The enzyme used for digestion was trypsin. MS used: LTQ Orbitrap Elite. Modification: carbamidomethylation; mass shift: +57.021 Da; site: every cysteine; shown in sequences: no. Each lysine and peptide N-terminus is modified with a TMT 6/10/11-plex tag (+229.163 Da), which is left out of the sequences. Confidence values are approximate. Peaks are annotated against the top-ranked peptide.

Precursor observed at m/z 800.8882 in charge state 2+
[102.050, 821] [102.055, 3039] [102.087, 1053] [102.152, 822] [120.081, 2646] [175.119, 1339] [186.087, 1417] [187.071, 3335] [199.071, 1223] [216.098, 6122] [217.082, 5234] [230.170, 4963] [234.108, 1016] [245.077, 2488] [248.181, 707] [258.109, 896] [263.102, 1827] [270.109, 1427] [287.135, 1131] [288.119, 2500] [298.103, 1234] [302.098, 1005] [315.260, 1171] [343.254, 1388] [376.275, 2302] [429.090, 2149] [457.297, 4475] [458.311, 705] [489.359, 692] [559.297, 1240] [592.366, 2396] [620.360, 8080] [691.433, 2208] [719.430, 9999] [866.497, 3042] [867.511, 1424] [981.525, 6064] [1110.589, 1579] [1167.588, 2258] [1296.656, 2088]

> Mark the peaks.
ion	m/z
y2	234.11
b1	343.25
b2	457.30
b3	620.36
b4	719.43
b5	866.50
b6	981.53
b8	1167.59
y1-H2O	102.06
y2-H2O	216.10
y2-NH3	217.08
y3-H2O	287.14
y3-NH3	288.12
a1	315.26
a3	592.37
a4	691.43
int(AN)	186.09
int(EG)	187.07
int(DE)	245.08
int(GEA)	258.11
int(FD)	263.10
int(DEG)	302.10
imm(F)	120.08
intact tag	230.17

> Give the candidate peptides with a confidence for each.
1. LNYVFDEGEANT [firm]

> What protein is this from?
Phosphatidylinositol-specific phospholipase C, X domain containing 3 (Plcxd3, D4A1H2), residues 310 to 321.

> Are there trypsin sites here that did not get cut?
Missed sites: 0.